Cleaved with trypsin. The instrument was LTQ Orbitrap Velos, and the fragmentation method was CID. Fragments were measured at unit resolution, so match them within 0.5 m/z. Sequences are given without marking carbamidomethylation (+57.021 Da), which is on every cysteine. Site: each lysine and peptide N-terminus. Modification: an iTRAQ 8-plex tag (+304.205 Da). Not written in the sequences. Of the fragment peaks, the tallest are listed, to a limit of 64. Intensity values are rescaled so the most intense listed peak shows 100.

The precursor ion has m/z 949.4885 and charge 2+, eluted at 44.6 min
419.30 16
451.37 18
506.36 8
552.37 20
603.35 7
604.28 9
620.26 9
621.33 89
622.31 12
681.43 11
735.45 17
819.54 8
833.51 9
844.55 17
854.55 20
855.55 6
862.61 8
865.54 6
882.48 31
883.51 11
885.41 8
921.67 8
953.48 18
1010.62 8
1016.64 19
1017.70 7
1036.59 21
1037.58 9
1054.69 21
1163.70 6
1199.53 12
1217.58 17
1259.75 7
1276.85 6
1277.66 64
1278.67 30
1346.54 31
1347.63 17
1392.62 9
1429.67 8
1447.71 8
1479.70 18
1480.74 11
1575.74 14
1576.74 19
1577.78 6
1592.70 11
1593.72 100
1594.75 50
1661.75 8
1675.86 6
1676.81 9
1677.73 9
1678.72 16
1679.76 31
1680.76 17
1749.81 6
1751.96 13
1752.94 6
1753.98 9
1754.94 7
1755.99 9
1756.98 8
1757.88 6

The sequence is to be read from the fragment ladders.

Precursor (2+) at m/z 949.4885: neutral mass 1896.962 Da.

Here is the y series, read from the C-terminus and starting from water plus a proton (19.018):
y1 451.37: +432.35 = K(+304.21)
y2 552.37: +101.00 = T
y3 681.43: +129.06 = E
y4 844.55: +163.12 = Y
y6 1016.64: +172.09 = a gap consistent with A + T, or D + G
y7 1163.70: +147.06 = F
y 1277.66: +113.96 = a mass that would fit N, or G + G
y 1392.62: +114.96 = D
y 1479.70: +87.08 = S
Step from the last y ion to MH+: 418.27 = N with the terminal +304.21

b series, reading in from the N-terminus, initial value a proton (1.007):
b1 419.30: +418.29 = N with the terminal +304.21
b2 506.36: +87.06 = S
b3 621.33: +114.97 = D
b 735.45: +114.12 = a mass that would fit N, or G + G
b 882.48: +147.03 = F
b 953.48: +71.00 = A
b 1054.69: +101.21 = T
b 1217.58: +162.89 = Y
b 1346.54: +128.96 = E
b 1447.71: +101.17 = T
From the final b ion to the full peptide (MH+, water subtracted): 432.25 = K(+304.21)

From these steps alone: NSD<gap 114.12>FATYETK.

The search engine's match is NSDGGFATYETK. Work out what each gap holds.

114.12 Da is GG, whose residues add up to 114.043.
Peptide mass: 1896.968 Da (calculated).

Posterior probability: 99%
Marked peaks:
y_1	451.37
y_2	552.37
y_3	681.43
y_4	844.55
y_6	1016.64
y_7	1163.70
y_9	1277.66
y_10	1392.62
y_11	1479.70
b_1	419.30
b_2	506.36
b_3	621.33
b_5	735.45
b_6	882.48
b_7	953.48
b_8	1054.69
b_9	1217.58
b_10	1346.54
b_11	1447.71
y_9-H2O	1259.75
b_3-H2O	603.35
b_3-NH3	604.28
b_6-NH3	865.54
b_8-H2O	1036.59
b_9-H2O	1199.53
b_11-H2O	1429.67
b_3+i	622.31
b_6+i	883.51
y_6+i	1017.70
b_8-H2O+i	1037.58
y_9+i	1278.67
b_10+i	1347.63
y_11+i	1480.74